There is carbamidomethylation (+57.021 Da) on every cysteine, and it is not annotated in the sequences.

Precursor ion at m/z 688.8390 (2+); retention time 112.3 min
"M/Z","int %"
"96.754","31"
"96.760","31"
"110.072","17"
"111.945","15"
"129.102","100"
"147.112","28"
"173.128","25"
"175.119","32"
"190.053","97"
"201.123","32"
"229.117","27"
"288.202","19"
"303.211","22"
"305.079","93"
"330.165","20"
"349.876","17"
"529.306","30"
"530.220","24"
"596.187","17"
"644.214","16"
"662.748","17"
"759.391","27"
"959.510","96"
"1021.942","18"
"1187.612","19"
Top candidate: [Acetyl]-M[Oxidation]DITVTEPEKR, confident, 99%
Modified residues: acetylation on the N-terminus and oxidation on M1 | Calculated mass: 1375.6653 Da | Precursor mass error: -1.4 ppm | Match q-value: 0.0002
Assigned peaks: y1 (175.119); y2 (303.211); y4 (529.306); y6 (759.391); y8 (959.510); y10 (1187.612); b1 (190.053); b2 (305.079); int TV-CO (173.128); int TV (201.123); int DI (229.117); int DIT (330.165)

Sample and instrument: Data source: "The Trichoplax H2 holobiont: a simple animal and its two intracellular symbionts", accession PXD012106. The sample was sourced from Trichoplax sp. H2. Sample details: material: whole animals. The digesting enzyme was trypsin. The peptide ions were fragmented by HCD; the mass spectrometer was Q Exactive.